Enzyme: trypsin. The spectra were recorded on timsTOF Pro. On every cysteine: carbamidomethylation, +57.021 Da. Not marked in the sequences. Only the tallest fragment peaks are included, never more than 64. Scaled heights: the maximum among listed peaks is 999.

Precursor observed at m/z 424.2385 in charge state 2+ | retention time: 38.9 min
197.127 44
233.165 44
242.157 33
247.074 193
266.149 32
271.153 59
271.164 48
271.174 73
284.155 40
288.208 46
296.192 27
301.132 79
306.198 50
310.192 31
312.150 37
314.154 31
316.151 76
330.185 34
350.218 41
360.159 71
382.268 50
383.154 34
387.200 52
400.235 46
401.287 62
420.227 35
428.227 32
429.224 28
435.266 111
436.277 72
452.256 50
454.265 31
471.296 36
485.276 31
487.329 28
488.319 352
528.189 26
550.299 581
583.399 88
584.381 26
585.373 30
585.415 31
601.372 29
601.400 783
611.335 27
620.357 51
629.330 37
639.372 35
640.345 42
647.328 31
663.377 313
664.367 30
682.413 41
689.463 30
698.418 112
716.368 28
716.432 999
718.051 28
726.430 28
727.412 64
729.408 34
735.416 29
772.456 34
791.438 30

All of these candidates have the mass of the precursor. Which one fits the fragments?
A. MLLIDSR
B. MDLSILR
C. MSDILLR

B fits best.

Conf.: very strong, 99%
Peak annotations: 288.208 = y2; 401.287 = y3; 488.319 = y4; 601.400 = y5; 716.432 = y6; 247.074 = b2; 360.159 = b3; 271.174 = y2-NH3; 471.296 = y4-NH3; 583.399 = y5-H2O; 584.381 = y5-NH3; 698.418 = y6-H2O; 316.151 = int(DLS)